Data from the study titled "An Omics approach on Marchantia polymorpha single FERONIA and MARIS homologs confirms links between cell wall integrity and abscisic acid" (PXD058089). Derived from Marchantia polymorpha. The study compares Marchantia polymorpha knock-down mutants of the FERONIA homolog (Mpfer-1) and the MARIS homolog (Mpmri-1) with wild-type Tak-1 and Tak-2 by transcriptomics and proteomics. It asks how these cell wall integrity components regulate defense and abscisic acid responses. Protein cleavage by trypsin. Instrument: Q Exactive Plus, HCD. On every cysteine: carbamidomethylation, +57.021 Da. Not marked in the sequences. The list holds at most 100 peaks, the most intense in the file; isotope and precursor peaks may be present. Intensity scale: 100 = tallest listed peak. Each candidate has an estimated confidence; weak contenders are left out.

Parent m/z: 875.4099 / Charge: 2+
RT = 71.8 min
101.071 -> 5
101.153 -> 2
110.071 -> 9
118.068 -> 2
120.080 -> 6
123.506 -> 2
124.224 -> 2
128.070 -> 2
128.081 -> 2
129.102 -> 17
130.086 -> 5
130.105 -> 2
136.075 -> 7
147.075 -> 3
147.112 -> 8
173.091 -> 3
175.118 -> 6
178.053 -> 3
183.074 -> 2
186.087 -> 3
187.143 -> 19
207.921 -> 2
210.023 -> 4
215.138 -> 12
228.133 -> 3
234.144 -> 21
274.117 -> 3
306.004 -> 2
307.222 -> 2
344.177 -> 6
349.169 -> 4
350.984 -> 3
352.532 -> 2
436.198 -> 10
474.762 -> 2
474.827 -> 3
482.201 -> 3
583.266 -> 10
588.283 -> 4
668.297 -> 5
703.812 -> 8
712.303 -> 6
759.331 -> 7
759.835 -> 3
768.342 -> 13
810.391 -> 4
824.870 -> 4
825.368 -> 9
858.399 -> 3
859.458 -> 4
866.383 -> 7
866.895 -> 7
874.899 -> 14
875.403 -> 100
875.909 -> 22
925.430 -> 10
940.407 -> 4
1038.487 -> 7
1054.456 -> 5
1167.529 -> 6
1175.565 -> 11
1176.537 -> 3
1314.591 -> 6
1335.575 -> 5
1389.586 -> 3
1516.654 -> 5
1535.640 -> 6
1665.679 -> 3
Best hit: TIEACHIDNIFSDSK - high
Theoretical neutral mass: 1748.8039 Da
Precursor mass error: +0.7 ppm
Bonds covered: 14 of 14
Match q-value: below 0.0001
From protein: SEC7 domain-containing protein (AXG93_2446s1170, A0A176W8N8)
Organism: Marchantia polymorpha
Neutral mass: 1748.805 Da
Assignments:
| m/z | ion |
|---|---|
| 110.071 | imm. H |
| 120.080 | imm. F |
| 129.102 | y(1)-H2O |
| 130.086 | y(1)-NH3 |
| 130.105 | y(1)-H2O M+1 |
| 147.112 | y(1) |
| 187.143 | a(2) |
| 215.138 | b(2) |
| 228.133 | int NI |
| 234.144 | y(2) |
| 344.177 | b(3) |
| 349.169 | y(3) |
| 436.198 | y(4) |
| 583.266 | y(5) |
| 588.283 | y(10)++ |
| 668.297 | y(11)++ |
| 703.812 | y(12)++ |
| 712.303 | b(6) |
| 759.331 | y(13)-H2O++ |
| 759.835 | y(13)-H2O++ M+1 |
| 768.342 | y(13)++ |
| 810.391 | y(7) |
| 824.870 | y(14)++ |
| 825.368 | b(7) |
| 866.383 | precursor-H2O++ |
| 875.403 | precursor++ |
| 875.909 | precursor++ M+1 |
| 925.430 | y(8) |
| 940.407 | b(8) |
| 1038.487 | y(9) |
| 1054.456 | b(9) |
| 1167.529 | b(10) |
| 1175.565 | y(10) |
| 1314.591 | b(11) |
| 1335.575 | y(11) |
| 1389.586 | y(12)-NH3 |
| 1516.654 | b(13) |
| 1535.640 | y(13) |